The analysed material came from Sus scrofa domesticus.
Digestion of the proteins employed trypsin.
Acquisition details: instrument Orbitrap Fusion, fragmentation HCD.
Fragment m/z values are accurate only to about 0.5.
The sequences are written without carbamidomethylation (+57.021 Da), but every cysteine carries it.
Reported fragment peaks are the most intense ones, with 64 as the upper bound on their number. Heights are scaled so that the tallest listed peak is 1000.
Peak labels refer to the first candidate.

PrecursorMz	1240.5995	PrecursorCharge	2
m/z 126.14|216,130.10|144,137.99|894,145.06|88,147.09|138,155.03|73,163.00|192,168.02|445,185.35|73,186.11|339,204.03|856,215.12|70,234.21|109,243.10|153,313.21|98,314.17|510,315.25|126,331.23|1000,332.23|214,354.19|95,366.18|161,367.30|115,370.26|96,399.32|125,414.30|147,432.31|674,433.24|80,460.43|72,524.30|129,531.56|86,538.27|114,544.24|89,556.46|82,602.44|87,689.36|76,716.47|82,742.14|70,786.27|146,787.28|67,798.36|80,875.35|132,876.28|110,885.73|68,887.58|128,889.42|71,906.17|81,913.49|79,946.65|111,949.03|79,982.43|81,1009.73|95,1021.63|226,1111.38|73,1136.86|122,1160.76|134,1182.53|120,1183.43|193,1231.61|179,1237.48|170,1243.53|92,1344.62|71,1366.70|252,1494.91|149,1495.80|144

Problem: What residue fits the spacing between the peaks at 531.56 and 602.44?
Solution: That is a gap of 70.88, so it matches alanine (A) (residue mass 71.04).

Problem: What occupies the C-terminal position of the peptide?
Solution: Lysine, symbol K.

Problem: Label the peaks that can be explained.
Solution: 147.09 -> y1 +K, 234.21 -> y2 +S, 331.23 -> y3 +P, 432.31 -> y4 +T, 531.56 -> y5 +V, 602.44 -> y6 +A, 689.36 -> y7 +S, 1021.63 -> y11, 1237.48 -> y13 +TD, 1366.70 -> y14 +E, 1494.91 -> y15 +K, 243.10 -> b2 +LE, 314.17 -> b3 +A, 556.46 -> b5 +IE, 786.27 -> b7 +DD, 887.58 -> b8 +T, 1243.53 -> b11 +VKE, 1344.62 -> b12 +T, 130.10 -> y1-NH3, 313.21 -> y3-H2O, 414.30 -> y4-H2O, 538.27 -> b5-H2O, 215.12 -> a2, 399.32 -> a4, 1231.61 -> parent-H2O++, 433.24 -> y4 iso1, 787.28 -> b7 iso1, 1495.80 -> y15 iso1

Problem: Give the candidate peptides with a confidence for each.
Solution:
  LEAIEDDTVKETDSSSASAVTPSK	0.99

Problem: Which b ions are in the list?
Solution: b2, b3, b5, b7, b8, b11 and b12.